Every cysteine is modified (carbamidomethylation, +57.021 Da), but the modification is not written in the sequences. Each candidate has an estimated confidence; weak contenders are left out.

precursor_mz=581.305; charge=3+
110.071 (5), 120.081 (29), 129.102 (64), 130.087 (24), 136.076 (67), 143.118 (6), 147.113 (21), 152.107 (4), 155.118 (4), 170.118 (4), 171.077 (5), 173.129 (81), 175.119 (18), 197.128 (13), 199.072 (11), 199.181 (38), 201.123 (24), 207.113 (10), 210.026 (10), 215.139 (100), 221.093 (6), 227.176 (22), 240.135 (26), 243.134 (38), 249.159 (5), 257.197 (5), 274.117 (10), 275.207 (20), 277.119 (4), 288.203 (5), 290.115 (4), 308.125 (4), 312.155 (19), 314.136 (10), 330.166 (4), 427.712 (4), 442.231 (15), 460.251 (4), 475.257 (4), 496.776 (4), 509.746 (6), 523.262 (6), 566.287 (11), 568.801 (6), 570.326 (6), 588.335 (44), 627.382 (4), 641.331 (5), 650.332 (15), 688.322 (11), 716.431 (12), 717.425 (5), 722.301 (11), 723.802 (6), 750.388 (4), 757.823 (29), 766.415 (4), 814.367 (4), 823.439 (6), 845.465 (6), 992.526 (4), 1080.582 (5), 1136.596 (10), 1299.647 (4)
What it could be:
- LESIYGSFEKPSEKK | secure
Mods: none
Explained intensity: 67%
Backbone bonds with an ion: 10 of 14
What each peak is: a(2) (215.139), SI-28 internal (173.129), imm Y (136.076), y(1)-18 (129.102), y(5) (588.335), b(2) (243.134), imm F (120.081), y(1)-17 (130.087), SI internal (201.123), y(1) (147.113), y(2) (275.207), b(3)-18 (312.155), y(11)^2 (650.332), EKPS internal (442.231), y(6) (716.431), PSE internal (314.136), y(10) (1136.596), y(10)^2 (568.801), YG internal (221.093), y(5)-18 (570.326), y(7) (845.465), y(11)-18^2 (641.331), y(2)-18 (257.197), FE internal (277.119), b(3) (330.166), y(11) (1299.647), YGS internal (308.125), y(13)^2 (750.388), YGS-18 internal (290.115), y(8)^2 (496.776)

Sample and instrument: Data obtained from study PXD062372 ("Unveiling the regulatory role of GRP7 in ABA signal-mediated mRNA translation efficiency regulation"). Source organism: Arabidopsis thaliana. Sample details: material: seedlings, 3 days old; strain: Col-0; genotype: pACTIN2::FLAG-eL18y transgenic; extract: anti-FLAG immunoprecipitate; method: in-gel digest, nanoLC-MS/MS Q Exactive. Protein cleavage by trypsin. Spectra were acquired by HCD fragmentation.